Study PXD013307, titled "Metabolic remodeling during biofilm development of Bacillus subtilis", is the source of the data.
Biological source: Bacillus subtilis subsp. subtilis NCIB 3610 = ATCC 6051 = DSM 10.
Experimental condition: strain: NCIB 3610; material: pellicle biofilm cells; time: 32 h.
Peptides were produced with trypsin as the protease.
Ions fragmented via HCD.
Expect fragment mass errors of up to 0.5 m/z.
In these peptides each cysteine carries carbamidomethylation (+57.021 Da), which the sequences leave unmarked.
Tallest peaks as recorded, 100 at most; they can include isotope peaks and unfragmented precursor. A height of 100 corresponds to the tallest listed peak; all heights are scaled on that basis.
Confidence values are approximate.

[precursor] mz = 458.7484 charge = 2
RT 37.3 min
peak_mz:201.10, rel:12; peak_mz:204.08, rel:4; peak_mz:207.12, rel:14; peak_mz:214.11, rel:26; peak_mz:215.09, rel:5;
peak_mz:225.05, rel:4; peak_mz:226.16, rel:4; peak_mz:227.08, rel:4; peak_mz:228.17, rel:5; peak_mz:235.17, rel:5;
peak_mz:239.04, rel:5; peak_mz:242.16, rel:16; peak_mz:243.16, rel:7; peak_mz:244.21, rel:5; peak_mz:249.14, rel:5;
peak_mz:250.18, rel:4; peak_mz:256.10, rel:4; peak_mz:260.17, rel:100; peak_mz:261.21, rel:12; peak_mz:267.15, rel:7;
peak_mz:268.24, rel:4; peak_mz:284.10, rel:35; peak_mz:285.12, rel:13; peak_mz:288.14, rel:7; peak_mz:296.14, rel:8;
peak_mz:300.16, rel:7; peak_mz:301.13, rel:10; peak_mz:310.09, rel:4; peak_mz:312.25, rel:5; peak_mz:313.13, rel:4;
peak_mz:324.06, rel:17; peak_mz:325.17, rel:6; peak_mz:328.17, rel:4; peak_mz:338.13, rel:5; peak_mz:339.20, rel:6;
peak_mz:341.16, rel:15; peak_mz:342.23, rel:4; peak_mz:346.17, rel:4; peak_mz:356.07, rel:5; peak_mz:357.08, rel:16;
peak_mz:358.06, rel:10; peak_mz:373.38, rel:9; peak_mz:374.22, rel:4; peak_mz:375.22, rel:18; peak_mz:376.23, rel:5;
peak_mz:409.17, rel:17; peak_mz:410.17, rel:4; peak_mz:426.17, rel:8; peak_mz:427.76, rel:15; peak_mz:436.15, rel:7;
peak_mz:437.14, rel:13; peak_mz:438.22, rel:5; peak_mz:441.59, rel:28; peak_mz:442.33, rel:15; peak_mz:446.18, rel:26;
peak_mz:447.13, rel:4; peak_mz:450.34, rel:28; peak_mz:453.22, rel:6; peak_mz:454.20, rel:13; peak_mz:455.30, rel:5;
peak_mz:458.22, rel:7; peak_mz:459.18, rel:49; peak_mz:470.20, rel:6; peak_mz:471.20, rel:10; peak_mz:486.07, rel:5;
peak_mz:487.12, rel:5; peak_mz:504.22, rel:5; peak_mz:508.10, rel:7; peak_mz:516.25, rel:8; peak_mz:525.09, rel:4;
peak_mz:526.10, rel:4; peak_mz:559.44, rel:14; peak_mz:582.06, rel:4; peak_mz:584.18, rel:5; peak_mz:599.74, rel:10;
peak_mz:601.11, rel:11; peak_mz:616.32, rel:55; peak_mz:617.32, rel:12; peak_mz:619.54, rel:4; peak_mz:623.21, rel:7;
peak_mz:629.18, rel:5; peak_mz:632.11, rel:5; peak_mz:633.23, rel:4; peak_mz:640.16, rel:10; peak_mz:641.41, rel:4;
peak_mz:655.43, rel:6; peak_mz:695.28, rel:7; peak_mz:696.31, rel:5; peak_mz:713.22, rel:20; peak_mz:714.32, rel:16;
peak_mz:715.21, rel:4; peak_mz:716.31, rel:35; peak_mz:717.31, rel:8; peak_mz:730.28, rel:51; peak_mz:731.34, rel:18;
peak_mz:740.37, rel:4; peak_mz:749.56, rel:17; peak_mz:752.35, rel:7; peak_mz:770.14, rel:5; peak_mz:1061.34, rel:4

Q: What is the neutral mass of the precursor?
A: 915.482 Da [(m/z − 1.00728) × 2].

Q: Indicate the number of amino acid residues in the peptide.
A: It contains 8 residues.

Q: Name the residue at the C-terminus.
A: Lysine, i.e. K.

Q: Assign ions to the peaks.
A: y2 +LK at 260.17, y3 +D at 375.22, y4 +A at 446.18, y5 +L at 559.44, y6 +G at 616.32, y7 +N at 730.28, b2 +WN at 301.13, b4 +GL at 471.20, y2-H2O at 242.16, b2-NH3 at 284.10, b3-NH3 at 341.16, b4-H2O at 453.22, b4-NH3 at 454.20, b6-NH3 at 640.16, b7-H2O at 752.35, y3 isotope at 376.23, y4 isotope at 447.13, b4-NH3 isotope at 455.30, y6 isotope at 617.32, y7 isotope at 731.34

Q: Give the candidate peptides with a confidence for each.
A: WNGLADLK
Chance of being right: 99%
Lower-ranked matches: none found

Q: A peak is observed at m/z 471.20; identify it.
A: The m/z 471.20 peak is b4, meaning the first 4 residues (WNGL), charge 1+.

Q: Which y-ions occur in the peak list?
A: y2, y3, y4, y5, y6 and y7.